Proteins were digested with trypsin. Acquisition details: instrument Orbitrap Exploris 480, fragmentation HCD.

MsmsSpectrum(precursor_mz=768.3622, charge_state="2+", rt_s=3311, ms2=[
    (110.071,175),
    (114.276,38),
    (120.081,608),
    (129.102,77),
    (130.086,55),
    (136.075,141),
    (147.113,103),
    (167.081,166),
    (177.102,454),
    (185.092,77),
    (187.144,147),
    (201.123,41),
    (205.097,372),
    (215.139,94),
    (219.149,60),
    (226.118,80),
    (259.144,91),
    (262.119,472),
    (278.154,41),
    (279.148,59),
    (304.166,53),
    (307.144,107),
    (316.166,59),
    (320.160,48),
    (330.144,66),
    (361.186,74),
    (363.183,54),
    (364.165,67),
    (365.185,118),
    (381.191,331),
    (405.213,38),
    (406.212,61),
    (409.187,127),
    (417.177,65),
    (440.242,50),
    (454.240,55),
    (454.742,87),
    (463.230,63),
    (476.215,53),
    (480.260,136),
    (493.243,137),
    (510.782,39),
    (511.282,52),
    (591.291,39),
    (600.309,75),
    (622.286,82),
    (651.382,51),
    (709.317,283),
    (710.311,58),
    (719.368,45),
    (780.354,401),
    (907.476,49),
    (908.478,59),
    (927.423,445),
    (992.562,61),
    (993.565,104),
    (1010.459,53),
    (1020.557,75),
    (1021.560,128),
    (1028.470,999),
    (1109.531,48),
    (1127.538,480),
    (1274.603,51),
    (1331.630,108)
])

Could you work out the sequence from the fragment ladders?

With m/z 768.3622 and charge 2+, the precursor has a neutral mass of 1534.710 Da.

y ions in order from the C-terminus, measured from water plus a proton (19.018):
y1 147.113: +128.095 = K
y2 278.154: +131.041 = M
y3 365.185: +87.031 = S
y4 493.243: +128.058 = Q
y5 622.286: +129.043 = E
y6 709.317: +87.031 = S
y7 780.354: +71.037 = A
y8 927.423: +147.069 = F
y9 1028.470: +101.047 = T
y10 1127.538: +99.068 = V
y11 1274.603: +147.065 = F
y12 1331.630: +57.027 = G
Subtract the last y ion from the whole peptide (MH+): 204.09 = maybe F + G; order not shown

The b ladder begins at 1.007 (a proton) and is read from the N-terminus:
b2 205.097: +204.090 = maybe F + G; order not shown
b3 262.119: +57.022 = G
b4 409.187: +147.068 = F

What the steps support is (204.090 Da)GFVTFASEQSMK; they leave the rest open.

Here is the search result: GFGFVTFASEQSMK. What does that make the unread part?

The gap of 204.090 is GF, calculated 204.090.
The whole peptide comes to 1534.713 Da, against 1534.710 measured.

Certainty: near certain, 99%
Fragment matches: 1028.470 = y9; 120.081 = immonium F; 1127.538 = y10; 262.119 = b3; 177.102 = a2; 927.423 = y8; 780.354 = y7; 205.097 = b2; 381.191 = a4; 709.317 = y6; 493.243 = y4; 409.187 = b4; 365.185 = y3; 1331.630 = y12; 147.113 = y1; 622.286 = y5; 129.102 = y1-H2O; 130.086 = y1-NH3; 304.166 = internal-GFV; 476.215 = y4-NH3; 1010.459 = y9-H2O; 1274.603 = y11; 1109.531 = y10-H2O; 320.160 = internal-TFA; 201.123 = internal-VT; 278.154 = y2; 591.291 = b6-H2O; 405.213 = internal-GFVT